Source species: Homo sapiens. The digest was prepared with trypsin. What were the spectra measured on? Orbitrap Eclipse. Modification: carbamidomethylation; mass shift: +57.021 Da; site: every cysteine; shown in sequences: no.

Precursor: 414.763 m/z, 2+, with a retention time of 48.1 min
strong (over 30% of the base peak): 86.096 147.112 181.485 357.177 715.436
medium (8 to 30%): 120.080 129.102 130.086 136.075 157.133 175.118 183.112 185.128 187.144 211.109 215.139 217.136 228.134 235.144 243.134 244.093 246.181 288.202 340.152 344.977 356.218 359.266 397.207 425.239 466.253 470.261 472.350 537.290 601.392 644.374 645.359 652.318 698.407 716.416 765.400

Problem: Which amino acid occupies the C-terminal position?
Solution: K = lysine.

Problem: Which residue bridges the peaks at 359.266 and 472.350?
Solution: The gap comes to 113.084. The residue that fits is leucine or isoleucine (L/I), residue mass 113.084.

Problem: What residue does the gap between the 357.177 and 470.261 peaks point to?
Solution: Gap of 113.084 observed, consistent with residue mass 113.084 for leucine or isoleucine (L/I).

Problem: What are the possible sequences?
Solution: LNELLVK
Assignment confidence: 99%
Alternatives: none

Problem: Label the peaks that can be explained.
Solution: L/I immonium (86.096) | y1-H2O (129.102) | y1-NH3 (130.086) | y1 (147.112) | b2-NH3 (211.109) | internal EL-CO (215.139) | b2 (228.134) | internal EL (243.134) | internal NE (244.093) | y2 (246.181) | b3-NH3 (340.152) | internal ELL (356.218) | b3 (357.177) | y3 (359.266) | b4 (470.261) | y4 (472.350) | y5 (601.392) | y6-NH3 (698.407) | y6 (715.436)

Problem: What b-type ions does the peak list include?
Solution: b2, b3 and b4.

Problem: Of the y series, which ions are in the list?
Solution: y1, y2, y3, y4, y5 and y6.

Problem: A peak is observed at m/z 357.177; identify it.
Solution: m/z 357.177 is assigned as b3, that is, the first 3 residues (LNE), charge 1+.

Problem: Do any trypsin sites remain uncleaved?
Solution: Zero missed sites.